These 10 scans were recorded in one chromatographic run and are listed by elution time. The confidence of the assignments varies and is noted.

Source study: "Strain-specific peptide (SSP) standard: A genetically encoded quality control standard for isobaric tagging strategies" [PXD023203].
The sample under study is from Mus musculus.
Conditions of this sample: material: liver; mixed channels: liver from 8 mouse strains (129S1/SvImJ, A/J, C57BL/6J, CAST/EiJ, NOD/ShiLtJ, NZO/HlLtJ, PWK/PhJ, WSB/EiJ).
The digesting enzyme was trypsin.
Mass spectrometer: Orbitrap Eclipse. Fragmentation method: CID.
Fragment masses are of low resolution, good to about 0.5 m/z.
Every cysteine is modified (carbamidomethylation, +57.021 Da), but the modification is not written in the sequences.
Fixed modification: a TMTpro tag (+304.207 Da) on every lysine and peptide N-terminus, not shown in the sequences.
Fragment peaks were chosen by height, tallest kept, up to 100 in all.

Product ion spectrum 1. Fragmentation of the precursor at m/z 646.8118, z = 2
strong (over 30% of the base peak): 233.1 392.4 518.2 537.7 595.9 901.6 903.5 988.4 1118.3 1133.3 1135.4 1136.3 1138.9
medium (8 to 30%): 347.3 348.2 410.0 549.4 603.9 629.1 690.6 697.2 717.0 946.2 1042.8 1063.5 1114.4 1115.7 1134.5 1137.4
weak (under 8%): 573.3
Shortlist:
  SPGGGGNDGDR, favoured
Annotation: y3 +GDR (347.3); y7 (690.6); y10 +PGG (901.6); b1 +S (392.4); a3 (518.2)

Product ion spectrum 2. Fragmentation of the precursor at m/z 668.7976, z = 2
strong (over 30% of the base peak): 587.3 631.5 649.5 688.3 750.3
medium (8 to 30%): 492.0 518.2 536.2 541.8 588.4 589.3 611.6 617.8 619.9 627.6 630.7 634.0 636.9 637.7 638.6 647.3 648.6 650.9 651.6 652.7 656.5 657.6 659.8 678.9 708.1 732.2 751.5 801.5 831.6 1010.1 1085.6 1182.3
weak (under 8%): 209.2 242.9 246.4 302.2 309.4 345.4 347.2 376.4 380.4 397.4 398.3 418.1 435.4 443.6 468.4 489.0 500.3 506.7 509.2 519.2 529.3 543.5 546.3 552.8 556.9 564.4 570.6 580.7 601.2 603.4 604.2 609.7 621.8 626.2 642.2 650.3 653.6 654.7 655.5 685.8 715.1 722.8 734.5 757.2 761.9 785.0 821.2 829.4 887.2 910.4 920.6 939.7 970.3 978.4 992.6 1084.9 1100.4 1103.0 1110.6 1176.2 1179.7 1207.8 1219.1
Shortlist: none found

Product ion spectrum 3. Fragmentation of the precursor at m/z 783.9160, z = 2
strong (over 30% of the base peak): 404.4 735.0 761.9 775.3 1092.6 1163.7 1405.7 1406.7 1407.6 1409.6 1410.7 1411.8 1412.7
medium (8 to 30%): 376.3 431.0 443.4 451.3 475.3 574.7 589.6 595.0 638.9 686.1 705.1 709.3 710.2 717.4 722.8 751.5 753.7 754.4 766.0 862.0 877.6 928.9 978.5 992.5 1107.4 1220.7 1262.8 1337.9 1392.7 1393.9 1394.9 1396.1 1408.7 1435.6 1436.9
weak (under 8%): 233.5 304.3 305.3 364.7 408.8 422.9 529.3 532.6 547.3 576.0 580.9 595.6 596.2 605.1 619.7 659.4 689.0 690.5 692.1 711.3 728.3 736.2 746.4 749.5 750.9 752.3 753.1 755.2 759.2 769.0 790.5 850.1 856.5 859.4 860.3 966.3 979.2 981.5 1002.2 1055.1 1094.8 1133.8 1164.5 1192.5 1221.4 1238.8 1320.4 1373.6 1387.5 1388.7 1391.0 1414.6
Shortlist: no confident match

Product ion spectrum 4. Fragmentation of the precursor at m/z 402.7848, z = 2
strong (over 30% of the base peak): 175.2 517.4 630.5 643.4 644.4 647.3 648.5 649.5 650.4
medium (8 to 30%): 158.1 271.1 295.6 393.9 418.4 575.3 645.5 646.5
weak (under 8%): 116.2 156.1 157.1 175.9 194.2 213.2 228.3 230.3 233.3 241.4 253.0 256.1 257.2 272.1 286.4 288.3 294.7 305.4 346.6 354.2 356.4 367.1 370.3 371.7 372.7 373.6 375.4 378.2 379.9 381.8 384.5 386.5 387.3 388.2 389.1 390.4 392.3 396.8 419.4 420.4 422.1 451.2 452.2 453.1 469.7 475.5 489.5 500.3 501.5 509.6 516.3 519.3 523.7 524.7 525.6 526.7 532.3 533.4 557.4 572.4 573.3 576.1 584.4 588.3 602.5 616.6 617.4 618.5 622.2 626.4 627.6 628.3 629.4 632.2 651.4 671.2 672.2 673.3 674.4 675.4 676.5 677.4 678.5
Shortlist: none found

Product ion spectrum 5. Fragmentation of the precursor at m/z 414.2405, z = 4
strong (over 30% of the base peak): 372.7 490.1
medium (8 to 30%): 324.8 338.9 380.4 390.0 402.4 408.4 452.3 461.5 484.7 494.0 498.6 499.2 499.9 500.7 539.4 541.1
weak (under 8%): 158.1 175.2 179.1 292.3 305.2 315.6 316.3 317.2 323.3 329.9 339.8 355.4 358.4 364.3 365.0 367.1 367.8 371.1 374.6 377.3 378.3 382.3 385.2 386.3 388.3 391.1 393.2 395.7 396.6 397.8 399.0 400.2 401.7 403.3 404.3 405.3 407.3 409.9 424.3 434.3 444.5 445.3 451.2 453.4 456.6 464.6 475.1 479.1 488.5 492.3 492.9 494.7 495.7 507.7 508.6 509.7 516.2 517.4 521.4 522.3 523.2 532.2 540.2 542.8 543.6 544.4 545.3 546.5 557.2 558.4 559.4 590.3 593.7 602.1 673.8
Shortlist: unassigned

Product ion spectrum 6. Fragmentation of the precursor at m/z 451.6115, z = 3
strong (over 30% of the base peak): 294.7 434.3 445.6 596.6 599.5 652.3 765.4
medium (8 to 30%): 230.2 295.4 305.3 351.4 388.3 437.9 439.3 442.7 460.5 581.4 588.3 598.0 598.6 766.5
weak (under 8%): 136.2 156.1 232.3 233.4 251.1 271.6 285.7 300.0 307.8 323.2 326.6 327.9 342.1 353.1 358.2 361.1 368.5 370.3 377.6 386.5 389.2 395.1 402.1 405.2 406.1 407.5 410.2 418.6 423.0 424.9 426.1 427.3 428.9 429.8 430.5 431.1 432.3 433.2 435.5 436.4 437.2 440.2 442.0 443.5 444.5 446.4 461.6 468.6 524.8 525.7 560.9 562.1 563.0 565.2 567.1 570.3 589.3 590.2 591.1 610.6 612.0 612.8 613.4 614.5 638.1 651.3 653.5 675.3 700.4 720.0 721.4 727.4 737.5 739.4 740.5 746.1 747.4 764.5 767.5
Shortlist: unknown

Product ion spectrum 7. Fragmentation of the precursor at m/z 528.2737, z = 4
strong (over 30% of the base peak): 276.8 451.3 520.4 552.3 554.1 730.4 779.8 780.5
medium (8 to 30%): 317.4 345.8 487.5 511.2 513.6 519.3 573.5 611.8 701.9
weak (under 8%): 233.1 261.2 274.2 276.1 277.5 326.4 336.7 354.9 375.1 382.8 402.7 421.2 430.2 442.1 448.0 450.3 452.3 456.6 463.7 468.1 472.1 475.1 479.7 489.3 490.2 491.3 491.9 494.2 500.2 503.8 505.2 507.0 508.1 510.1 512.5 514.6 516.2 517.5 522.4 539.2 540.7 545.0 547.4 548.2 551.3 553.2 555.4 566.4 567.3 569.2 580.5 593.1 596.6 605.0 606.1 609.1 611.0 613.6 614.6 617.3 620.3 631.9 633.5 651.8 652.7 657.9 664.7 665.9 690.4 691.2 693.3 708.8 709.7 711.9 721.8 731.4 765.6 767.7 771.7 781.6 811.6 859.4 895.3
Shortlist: not identified

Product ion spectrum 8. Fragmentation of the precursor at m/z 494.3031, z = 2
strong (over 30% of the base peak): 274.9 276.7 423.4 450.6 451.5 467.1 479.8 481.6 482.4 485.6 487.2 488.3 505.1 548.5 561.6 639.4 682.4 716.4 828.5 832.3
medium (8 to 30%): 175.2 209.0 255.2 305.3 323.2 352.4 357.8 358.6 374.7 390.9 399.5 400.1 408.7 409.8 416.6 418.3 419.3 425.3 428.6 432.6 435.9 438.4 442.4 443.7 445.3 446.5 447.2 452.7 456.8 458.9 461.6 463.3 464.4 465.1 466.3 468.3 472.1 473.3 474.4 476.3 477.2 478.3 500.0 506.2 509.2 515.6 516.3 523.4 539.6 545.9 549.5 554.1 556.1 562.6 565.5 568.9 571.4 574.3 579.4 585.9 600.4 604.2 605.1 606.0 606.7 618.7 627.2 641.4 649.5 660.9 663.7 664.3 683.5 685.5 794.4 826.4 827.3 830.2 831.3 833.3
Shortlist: unknown

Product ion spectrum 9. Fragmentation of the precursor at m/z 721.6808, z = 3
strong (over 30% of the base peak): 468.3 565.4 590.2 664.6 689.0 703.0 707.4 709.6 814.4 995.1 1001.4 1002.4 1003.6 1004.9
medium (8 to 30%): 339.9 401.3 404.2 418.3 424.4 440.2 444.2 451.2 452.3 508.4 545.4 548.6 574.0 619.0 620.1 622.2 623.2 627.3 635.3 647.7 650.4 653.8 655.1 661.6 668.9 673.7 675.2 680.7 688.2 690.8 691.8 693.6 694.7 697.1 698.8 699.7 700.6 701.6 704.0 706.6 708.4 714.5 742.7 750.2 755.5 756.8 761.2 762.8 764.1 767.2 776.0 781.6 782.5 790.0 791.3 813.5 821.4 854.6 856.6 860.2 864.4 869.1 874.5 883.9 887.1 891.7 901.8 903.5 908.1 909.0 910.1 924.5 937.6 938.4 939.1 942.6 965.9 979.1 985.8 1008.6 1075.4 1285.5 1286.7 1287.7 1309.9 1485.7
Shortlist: none found

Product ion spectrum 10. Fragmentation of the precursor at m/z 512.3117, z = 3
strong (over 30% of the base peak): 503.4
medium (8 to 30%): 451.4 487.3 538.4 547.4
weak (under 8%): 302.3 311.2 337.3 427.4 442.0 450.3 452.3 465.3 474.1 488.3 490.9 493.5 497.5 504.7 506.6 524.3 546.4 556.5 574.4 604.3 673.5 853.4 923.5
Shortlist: no confident match